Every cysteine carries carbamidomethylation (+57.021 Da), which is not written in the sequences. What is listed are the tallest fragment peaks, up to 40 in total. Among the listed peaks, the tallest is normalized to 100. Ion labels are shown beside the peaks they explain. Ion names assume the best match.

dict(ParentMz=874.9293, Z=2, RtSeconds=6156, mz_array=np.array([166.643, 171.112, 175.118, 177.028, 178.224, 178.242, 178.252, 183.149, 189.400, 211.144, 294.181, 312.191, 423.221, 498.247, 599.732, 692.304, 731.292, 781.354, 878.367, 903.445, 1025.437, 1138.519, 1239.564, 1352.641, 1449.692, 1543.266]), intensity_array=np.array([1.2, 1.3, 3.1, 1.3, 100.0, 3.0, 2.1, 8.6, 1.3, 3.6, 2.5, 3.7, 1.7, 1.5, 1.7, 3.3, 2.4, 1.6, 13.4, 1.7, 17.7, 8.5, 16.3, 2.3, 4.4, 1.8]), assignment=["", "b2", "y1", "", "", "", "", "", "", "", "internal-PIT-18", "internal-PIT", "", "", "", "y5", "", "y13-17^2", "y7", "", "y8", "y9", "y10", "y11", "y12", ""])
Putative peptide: LGEPITLFGEQEMER (confident, 99%)
Mass error: -0.6 ppm
Share of listed intensity explained: 37%
Cleavages seen: 9 of 14
Neutral mass: 1747.844 Da
Residues the ladder does not order: L1-G2, G9-E10, Q11-E14

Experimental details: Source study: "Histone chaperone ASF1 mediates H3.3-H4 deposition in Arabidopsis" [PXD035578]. Source species: Arabidopsis thaliana. Sample conditions: strain: Col-0; method: IP-MS, 140 min gradient, Orbitrap. Protease used: trypsin. Note that fragmentation was by HCD.